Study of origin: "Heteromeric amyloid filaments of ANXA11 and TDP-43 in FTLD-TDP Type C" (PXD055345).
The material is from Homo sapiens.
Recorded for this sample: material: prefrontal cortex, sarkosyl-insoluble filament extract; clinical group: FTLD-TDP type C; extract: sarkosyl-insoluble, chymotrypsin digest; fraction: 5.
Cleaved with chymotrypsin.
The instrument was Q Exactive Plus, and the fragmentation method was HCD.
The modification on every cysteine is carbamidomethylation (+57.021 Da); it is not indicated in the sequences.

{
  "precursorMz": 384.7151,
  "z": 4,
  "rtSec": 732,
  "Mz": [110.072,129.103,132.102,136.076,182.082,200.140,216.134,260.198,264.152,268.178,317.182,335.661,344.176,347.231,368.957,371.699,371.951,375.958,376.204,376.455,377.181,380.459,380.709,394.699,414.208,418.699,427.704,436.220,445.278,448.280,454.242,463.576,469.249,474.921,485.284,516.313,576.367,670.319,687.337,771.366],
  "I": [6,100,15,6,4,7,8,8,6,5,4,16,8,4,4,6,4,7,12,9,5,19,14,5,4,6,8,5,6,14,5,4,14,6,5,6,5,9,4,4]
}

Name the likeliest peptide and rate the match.
1. KREGTDTTAKTSKL, probability 99%

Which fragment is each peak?
m/z 132.102: y1
m/z 260.198: y2
m/z 268.178: b2-NH3
m/z 317.182: int. KTS
m/z 335.661: b6-NH3++
m/z 344.176: b6++
m/z 347.231: y3
m/z 380.459: prec-NH3++++
m/z 380.709: prec-NH3++++ isotope
m/z 394.699: b7++
m/z 436.220: b8-H2O++
m/z 445.278: int. KTSK
m/z 448.280: y4
m/z 454.242: b4-NH3
m/z 576.367: y5
m/z 670.319: b6-NH3
m/z 687.337: b6
m/z 771.366: b7-NH3

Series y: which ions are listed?
y1, y2, y3, y4 and y5.